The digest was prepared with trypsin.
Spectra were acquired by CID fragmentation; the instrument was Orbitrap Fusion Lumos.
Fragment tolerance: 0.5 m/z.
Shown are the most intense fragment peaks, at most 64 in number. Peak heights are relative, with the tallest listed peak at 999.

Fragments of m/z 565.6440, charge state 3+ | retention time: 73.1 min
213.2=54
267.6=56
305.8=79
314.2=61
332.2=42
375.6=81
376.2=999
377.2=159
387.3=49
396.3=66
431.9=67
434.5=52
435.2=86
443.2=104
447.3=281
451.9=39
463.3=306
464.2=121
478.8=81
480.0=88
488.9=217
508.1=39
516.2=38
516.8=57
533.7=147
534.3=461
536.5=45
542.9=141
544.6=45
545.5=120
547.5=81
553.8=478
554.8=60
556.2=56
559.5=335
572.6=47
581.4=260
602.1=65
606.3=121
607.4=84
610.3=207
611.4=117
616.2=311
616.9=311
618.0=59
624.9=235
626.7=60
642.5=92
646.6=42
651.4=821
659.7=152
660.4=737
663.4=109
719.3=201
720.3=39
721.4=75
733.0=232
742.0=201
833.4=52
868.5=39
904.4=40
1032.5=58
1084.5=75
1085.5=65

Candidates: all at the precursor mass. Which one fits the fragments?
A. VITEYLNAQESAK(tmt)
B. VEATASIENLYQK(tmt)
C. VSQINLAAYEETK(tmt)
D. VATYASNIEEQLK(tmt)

VITEYLNAQESAK(tmt), candidate A. Matched b and y ions: 20 for A, 3 for B, 2 for C and 3 for D.

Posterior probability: 0.99
Annotated peaks:
213.2,b2
314.2,b3
332.2,y4++
376.2,y1
377.2,y1 M+1
396.3,y5++
431.9,y6++
443.2,b4
447.3,y2
480.0,y7-H2O++
488.9,y7++
516.8,b9++
534.3,y3
545.5,y8++
559.5,parent-H2O+++
581.4,b10++
606.3,b5
624.9,b11++
626.7,y9++
651.4,b12-H2O++
660.4,b12++
663.4,y4
719.3,b6
720.3,b6 M+1
733.0,y11-H2O++
742.0,y11++
833.4,b7
904.4,b8
1032.5,b9